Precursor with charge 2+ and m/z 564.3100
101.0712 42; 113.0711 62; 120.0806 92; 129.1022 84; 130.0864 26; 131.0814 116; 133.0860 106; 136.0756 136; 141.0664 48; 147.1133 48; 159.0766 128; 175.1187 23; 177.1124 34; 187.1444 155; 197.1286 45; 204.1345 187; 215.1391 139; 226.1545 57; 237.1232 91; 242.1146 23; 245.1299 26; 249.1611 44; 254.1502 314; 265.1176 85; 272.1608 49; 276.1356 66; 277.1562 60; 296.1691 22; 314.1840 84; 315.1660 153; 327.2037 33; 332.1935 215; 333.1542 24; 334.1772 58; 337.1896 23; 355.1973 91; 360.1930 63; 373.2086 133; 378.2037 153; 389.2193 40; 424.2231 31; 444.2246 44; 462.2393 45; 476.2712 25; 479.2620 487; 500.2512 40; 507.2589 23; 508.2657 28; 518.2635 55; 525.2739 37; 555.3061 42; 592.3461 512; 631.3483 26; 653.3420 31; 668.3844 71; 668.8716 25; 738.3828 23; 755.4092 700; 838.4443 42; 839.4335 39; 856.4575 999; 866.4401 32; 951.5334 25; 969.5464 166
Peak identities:
| m/z | ion |
|---|---|
| 856.4575 | y7 |
| 755.4092 | y6 |
| 592.3461 | y5 |
| 479.2620 | y4 |
| 254.1502 | b3-18 |
| 332.1935 | y3 |
| 204.1345 | y2 |
| 969.5464 | y8 |
| 187.1444 | TI-28 internal |
| 315.1660 | y3-17 |
| 378.2037 | ITY internal |
| 215.1391 | TI internal |
| 136.0756 | imm. Y |
| 373.2086 | b4 |
| 159.0766 | b2 |
| 131.0814 | a2 |
| 120.0806 | imm. F |
| 237.1232 | TY-28 internal |
| 355.1973 | b4-18 |
| 265.1176 | TY internal |
| 314.1840 | y3-18 |
| 129.1022 | y1-18 |
| 276.1356 | FQ internal |
| 360.1930 | ITY-18 internal |
| 277.1562 | YL internal |
| 518.2635 | b5-18 |
| 272.1608 | b3 |
| 141.0664 | b2-18 |
| 147.1133 | y1 |
| 197.1286 | TI-18 internal |
| 462.2393 | y4-17 |
| 249.1611 | YL-28 internal |
| 101.0712 | imm. Q |
| 838.4443 | y7-18 |
| 555.3061 | precursor-18^2 |
| 389.2193 | LFQ internal |
| 839.4335 | y7-17 |
| 525.2739 | TYLF internal |
| 424.2231 | YLF internal |
| 130.0864 | y1-17 |
| 631.3483 | b6-18 |
| 951.5334 | y8-18 |
| 476.2712 | y8-18^2 |
| 333.1542 | FQG internal |
| 738.3828 | y6-17 |
Candidate: GTITYLFQGK
Posterior probability: 0.99
Modified residues: none
Molecular formula: C53H82N12O15
Species: Cellulophaga lytica

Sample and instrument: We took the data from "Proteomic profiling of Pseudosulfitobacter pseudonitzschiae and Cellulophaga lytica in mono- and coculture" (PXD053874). The study's record names Cellulophaga lytica and Pseudosulfitobacter pseudonitzschiae. Experimental condition: material: cells from agar colonies; medium: RMAR agar (1.2% agar). Protease used: trypsin. Mass spectrometer: Orbitrap Exploris 480. Fragmentation method: HCD.